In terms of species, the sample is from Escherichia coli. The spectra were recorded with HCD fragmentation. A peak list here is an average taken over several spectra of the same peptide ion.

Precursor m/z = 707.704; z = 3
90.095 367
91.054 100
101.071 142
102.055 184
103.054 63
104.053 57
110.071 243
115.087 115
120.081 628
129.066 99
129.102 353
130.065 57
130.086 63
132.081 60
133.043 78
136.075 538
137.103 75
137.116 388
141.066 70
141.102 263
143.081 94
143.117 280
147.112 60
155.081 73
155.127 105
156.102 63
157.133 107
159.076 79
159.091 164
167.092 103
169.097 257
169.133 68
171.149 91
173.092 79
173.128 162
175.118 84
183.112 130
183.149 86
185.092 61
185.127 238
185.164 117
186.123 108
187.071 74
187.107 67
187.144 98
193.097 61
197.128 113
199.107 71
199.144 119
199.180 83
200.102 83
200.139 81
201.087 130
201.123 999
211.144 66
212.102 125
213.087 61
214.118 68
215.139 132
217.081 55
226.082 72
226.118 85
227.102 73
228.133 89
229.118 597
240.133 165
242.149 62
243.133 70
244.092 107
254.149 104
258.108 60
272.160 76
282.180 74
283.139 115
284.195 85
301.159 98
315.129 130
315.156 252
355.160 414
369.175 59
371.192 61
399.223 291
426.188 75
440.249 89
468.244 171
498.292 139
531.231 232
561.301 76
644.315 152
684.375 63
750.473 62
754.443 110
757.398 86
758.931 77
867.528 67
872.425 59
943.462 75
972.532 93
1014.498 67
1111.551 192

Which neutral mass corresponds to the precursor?
The neutral mass is 2120.090 Da, from (m/z − 1.00728) × 3.

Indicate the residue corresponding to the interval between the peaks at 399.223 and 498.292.
A gap of 99.069 fits valine (V), residue mass 99.068.

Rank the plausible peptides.
DIAVVVAENVPAADILSEC[+57.0215]K[+8.0142]
Est. probability: 99%

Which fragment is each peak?
155.127 (y1), 315.156 (y2), 531.231 (y4), 644.315 (y5), 757.398 (y6), 872.425 (y7), 943.462 (y8), 1014.498 (y9), 1111.551 (y10), 229.118 (b2), 399.223 (b4), 498.292 (b5), 137.116 (y1-18), 426.188 (y3-18), 201.123 (a2), 272.160 (a3), 240.133 (int PAA), 258.108 (int AAD), 284.195 (int IAV), 315.129 (int AEN), 355.160 (int PAAD), 371.192 (int AADI), 468.244 (int PAADI), 102.055 (imm(E)), 133.043 (imm(C(cam)))

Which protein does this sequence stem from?
Phenylalanine--tRNA ligase beta subunit (pheT, P07395), residues 709 to 728.

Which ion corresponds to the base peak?
m/z 201.123 represents a2, namely the first 2 residues (DI), charge 1+, minus CO.